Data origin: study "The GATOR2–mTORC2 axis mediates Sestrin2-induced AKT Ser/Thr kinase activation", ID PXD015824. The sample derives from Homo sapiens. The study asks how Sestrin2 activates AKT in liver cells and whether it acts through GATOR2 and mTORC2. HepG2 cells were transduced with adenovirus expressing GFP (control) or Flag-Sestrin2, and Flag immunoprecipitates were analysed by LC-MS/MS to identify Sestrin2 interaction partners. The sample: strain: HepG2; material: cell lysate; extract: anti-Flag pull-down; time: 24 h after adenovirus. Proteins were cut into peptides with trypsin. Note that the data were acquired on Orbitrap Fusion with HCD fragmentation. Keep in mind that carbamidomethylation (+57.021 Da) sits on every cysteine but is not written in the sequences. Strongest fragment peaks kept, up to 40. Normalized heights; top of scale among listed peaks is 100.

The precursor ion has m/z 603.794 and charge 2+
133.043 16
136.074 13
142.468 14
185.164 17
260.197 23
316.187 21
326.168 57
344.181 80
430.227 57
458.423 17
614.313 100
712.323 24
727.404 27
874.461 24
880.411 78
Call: ATCFLPSPGEK (fairly high)
Modified residues: only the fixed ones
Formula: C53H83N13O17S
Calculated mass: 1205.5751 Da
Protein match: Tensin-4 (TNS4, Q8IZW8)
Residues: 76-86
Protein's organism: Homo sapiens
Residues the ladder does not order: A1-C3, P6-S7, P8-K11
What each peak is: 133.043: Imm-C(cam), 430.227: y4, 614.313: y6, 727.404: y7, 874.461: y8